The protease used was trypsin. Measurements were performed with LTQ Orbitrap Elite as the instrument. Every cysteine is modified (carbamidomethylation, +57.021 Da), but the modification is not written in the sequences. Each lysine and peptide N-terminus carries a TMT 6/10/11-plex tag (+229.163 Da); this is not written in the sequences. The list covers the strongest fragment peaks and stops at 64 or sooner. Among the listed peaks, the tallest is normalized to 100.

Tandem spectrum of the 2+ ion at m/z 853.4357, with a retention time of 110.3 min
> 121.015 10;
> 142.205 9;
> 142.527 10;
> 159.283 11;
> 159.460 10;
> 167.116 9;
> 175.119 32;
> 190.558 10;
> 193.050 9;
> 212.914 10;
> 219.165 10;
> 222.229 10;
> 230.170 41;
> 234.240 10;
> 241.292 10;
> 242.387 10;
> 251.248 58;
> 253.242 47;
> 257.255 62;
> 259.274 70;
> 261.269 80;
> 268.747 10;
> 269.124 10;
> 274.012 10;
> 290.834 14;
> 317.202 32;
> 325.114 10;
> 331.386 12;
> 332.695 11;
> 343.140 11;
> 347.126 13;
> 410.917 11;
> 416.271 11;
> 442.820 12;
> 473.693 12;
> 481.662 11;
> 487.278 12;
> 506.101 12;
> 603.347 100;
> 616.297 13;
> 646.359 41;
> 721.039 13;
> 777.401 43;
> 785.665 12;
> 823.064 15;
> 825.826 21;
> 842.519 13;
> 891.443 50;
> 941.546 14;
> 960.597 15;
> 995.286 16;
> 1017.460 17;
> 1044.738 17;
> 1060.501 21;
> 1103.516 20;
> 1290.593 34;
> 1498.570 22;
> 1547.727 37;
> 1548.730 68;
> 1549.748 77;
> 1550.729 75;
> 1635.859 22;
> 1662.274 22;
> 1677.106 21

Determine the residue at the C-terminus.
Arginine, written R.

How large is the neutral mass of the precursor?
Take the m/z, subtract 1.00728, multiply what remains by 2, and you get 1704.857 Da.

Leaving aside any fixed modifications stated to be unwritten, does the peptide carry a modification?
None.

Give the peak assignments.
y(1) +R (175.12); y(5) (603.35); y(9) (1060.50); y(11) +TE (1290.59); b(1) +S (317.20); b(2) +V (416.27); b(4) +TE (646.36); b(5) +M (777.40); b(6) +N (891.44); b(8) +PD (1103.52); cleaved tag (230.17)

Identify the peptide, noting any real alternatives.
SVTEMNPDLSVER (prob. 0.99)

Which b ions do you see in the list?
b1, b2, b4, b5, b6 and b8.

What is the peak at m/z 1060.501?
The ion y(9) accounts for m/z 1060.501: the last 9 residues (MNPDLSVER), charge 1+.